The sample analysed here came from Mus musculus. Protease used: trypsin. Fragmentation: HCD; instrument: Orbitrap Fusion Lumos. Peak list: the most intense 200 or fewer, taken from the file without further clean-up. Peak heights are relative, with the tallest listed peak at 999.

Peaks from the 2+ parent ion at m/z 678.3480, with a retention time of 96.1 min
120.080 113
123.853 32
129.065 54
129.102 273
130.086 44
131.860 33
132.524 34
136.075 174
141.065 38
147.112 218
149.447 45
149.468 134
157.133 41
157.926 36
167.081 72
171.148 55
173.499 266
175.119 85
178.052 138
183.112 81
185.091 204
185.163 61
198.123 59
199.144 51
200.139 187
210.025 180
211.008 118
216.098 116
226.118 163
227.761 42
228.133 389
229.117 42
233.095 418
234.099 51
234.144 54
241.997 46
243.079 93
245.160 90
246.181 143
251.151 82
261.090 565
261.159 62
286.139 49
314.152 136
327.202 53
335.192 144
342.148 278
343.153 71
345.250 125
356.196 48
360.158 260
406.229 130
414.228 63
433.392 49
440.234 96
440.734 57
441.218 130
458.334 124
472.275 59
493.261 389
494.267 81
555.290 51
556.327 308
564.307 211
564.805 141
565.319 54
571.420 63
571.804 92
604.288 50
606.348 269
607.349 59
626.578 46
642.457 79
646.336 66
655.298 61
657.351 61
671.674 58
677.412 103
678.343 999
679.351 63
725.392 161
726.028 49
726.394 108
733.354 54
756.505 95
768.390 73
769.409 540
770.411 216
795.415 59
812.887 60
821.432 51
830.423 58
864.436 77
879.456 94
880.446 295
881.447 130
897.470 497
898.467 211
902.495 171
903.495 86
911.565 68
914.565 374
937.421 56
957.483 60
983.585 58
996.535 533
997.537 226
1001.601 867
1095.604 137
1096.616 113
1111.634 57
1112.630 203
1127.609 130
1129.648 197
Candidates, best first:
* EMVVQYISATSK, very high, 99%
Modified residues: none | Chemical formula: C59H98N14O20S | Calculated mass: 1354.6803 Da | Explained intensity: 48% | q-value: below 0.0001 | Organism: Mus musculus | Observed mass: 1354.681 Da | Residues the ladder does not order: E1-M2
Ion assignments: 678.343: precursor++ | 261.090: b2 | 769.409: y7 | 996.535: y9 | 897.470: y8 | 233.095: a2 | 493.261: y5 | 880.446: y8-NH3 | 342.148: b3-H2O | 129.102: y1-H2O | 606.348: y6 | 360.158: b3 | 997.537: y9 M+1 | 147.112: y1 | 770.411: y7 M+1 | 898.467: y8 M+1 | 136.075: imm. Y | 335.192: y3 | 1095.604: y10 | 881.447: y8-NH3 M+1 | 441.218: b4-H2O | 406.229: y4 | 1096.616: y10 M+1 | 440.234: y8-H2O++ | 879.456: y8-H2O | 243.079: b2-H2O | 494.267: y5 M+1 | 343.153: b3-H2O M+1 | 607.349: y6 M+1 | 440.734: y8-H2O++ M+1 | 234.144: y2 | 327.202: int(VVQ) | 234.099: a2 M+1 | 130.086: y1-NH3
Further peaks fit a co-eluting peptide: AGVQSGTNALLVVK, 2+, precursor 678.90. Ions: 129.065: b2 | 228.133: b3 | 246.181: y2 | 345.250: y3 | 458.334: y4 | 571.420: y5 | 642.457: y6 | 914.565: y9 | 1001.601: y10